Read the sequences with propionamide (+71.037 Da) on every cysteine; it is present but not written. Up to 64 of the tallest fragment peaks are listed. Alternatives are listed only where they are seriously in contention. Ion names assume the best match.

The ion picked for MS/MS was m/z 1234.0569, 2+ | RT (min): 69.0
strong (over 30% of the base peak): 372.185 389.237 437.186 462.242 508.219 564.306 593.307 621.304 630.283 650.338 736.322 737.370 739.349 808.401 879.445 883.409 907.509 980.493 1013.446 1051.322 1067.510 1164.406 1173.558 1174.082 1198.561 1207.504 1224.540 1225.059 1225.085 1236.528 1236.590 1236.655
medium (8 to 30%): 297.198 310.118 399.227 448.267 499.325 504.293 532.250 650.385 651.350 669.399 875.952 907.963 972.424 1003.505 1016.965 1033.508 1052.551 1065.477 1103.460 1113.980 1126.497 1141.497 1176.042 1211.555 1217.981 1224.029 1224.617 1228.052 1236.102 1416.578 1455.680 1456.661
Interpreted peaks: 310.118: a2; 389.237: y3; 399.227: VALD internal; 437.186: b3; 508.219: b4; 593.307: a5; 621.304: b5; 650.338: y6; 736.322: b6; 737.370: y7; 808.401: y8; 879.445: y9; 883.409: b7; 980.493: y10; 1033.508: y11-H2O; 1198.561: y12; 1225.059: precursor-H2O²⁺; 1416.578: b11; 1455.680: y14
Proposed peptide: CYVALDFEQEM(+15.99)ATAASSSSLEK - confident
PTMs: oxidation on M11; Elemental formula: C104H163N25O40S2; Theoretical neutral mass: 2466.0931 Da; Intensity explained: 38%; Backbone bonds with an ion: 14 of 21; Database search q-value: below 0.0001

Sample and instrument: The sample is from Homo sapiens. The sample: material: cerebral cortex; clinical group: chronic traumatic encephalopathy; extract: sarkosyl-insoluble fraction. Peptides were generated by digestion with trypsin. MS used: timsTOF Pro.